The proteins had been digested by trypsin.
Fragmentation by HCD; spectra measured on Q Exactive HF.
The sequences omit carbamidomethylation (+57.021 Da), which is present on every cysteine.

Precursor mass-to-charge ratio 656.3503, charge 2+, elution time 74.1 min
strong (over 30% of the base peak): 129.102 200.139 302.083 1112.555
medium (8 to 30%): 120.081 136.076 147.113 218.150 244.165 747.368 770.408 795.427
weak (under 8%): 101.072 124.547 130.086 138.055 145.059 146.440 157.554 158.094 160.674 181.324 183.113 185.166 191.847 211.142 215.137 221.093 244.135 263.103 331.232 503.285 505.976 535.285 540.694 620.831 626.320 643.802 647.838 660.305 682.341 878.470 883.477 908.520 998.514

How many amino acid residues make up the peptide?
11 residues.

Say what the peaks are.
147.113	y1 +K
218.150	y2 +A
331.232	y3 +L
770.408	y6 +EYF
883.477	y7 +I
998.514	y8 +D
1112.555	y9 +N
620.831	y10(2+) +K
200.139	b2 +AK
129.102	y1-H2O
130.086	y1-NH3
183.113	b2-NH3
647.838	parent-NH3(2+)
120.081	imm. F
136.076	imm. Y

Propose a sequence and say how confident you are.
AKNDIEYFLAK
P(correct): 99%

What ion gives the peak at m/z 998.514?
The peak at m/z 998.514 is the ion y8, which here means the last 8 residues (DIEYFLAK), charge 1+.